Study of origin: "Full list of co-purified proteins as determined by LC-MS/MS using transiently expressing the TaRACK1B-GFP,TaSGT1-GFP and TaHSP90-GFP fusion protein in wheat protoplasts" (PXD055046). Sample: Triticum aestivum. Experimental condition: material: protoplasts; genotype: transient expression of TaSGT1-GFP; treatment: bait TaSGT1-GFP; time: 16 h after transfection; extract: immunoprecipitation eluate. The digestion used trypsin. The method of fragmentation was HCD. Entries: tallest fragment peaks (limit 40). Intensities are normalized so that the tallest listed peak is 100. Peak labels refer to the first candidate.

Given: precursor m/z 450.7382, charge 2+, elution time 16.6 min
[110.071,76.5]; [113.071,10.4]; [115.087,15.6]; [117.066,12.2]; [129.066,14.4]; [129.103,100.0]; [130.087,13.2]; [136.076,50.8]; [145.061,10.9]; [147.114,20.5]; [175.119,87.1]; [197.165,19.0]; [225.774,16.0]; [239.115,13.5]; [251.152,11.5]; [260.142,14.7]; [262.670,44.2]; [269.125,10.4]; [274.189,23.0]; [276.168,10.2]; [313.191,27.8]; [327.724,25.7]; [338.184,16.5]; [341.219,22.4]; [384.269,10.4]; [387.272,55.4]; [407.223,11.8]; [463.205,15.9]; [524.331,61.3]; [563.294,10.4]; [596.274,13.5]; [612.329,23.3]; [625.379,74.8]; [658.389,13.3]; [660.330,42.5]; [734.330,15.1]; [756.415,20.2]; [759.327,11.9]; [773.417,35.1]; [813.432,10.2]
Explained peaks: {"175.119": "y1 +R", "274.189": "y2 +V", "387.272": "y3 +I", "524.331": "y4 +H", "262.670": "y4^2+", "625.379": "y5 +T", "313.191": "y5^2+", "756.415": "y6 +M", "813.432": "y7 +G", "407.223": "y7^2+", "145.061": "b2 +SG", "117.066": "a2", "239.115": "internal TH", "251.152": "internal HI", "110.071": "Imm-H"}
Top hit: SGMTHIVR
Estimated probability: 0.99
Elemental formula: C37H65N13O11S
Calculated mass: 899.4647 Da
Precursor error: -3.2 ppm
Explained intensity: 50%
Bond coverage: 7 of 7
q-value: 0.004
Protein: Ribosomal protein L3-B2 (LOC543049, A1YE34)
Location: 51-58
Precursor neutral mass: 899.462 Da
Stretches of unproven order: none